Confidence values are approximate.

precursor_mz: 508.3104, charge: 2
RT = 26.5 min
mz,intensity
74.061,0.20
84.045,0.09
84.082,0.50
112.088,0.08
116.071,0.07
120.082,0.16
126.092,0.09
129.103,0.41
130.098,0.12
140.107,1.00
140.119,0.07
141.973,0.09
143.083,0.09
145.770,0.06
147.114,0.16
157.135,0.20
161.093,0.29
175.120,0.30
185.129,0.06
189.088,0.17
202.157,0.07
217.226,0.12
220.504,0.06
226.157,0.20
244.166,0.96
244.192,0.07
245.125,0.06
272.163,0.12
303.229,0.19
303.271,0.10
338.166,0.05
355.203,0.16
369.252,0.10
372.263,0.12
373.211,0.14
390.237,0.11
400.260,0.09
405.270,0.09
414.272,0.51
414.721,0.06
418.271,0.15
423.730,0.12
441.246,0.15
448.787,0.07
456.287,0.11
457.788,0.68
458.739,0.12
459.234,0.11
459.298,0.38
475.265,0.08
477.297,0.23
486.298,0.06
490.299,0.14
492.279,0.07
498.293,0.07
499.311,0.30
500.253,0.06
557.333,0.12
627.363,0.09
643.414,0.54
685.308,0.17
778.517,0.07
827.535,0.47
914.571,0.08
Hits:
1. TSK(+56.03)K(+56.03)SKPK (0.90)
Modified residues: propionylation on K3 and propionylation on K4
Formula: C45H82N12O14
Monoisotopic mass: 1014.6073 Da
Bond coverage: 7 of 7
Observed mass: 1014.606 Da
Residues the ladder does not order: none
Peak annotations:
  244.166 y2+
  457.788 y7++
  643.414 y5+
  414.272 y6++
  84.082 Imm-K-NH3
  827.535 y6+
  129.103 y1-H2O+
  459.298 y4+
  499.311 prec-H2O++
  161.093 a2+
  226.157 y2-H2O+
  74.061 a1+
  189.088 b2+
  147.114 y1+
  355.203 b3-H2O+
  373.211 b3+
  272.163 internal-SK(+56.03)
  372.263 y3+
  557.333 b4+
  456.287 internal-SK(+56.03)K(+56.03)
  369.252 internal-K(+56.03)K(+56.03)
  400.260 internal-K(+56.03)SK
  405.270 y6-H2O++
  914.571 y7+
  448.787 y7-H2O++

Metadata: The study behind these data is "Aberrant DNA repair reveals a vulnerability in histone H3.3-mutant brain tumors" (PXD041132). The sample was taken from Homo sapiens. Conditions of this sample: strain: U2OS; material: cells (histone gel bands from total extract). Digested with trypsin. The measurements used Q Exactive HF as the mass spectrometer and HCD for fragmentation.